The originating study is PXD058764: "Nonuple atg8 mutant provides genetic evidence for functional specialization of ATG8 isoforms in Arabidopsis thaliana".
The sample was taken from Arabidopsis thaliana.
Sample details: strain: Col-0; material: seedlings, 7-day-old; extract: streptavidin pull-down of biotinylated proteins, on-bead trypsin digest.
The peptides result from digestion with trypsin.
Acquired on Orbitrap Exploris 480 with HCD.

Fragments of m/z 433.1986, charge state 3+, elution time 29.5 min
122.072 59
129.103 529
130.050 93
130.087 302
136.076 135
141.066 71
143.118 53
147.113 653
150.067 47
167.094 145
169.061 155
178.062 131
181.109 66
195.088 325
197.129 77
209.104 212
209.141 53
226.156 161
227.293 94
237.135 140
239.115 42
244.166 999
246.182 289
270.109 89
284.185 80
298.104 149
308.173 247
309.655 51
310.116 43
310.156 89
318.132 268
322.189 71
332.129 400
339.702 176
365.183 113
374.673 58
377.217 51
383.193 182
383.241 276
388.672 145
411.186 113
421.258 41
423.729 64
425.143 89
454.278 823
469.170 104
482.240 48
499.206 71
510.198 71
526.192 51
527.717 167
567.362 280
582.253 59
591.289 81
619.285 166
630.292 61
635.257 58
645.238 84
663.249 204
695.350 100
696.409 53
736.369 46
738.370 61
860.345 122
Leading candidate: GHDDTHLYDPK - 99%
Backbone bonds with an ion: 8 of 10
Measured neutral mass: 1296.574 Da
Ion assignments: y1-18 (129.103), y1-17 (130.087), immonium Y (136.076), y1 (147.113), a2 (167.094), b2 (195.088), y2-18 (226.156), y2 (244.166), b3 (310.116), b6(2+) (332.129), b7(2+) (388.672), b4 (425.143), int. HDDT (469.170), b5 (526.192), b9(2+) (527.717), a6 (635.257), b6-18 (645.238), b6 (663.249)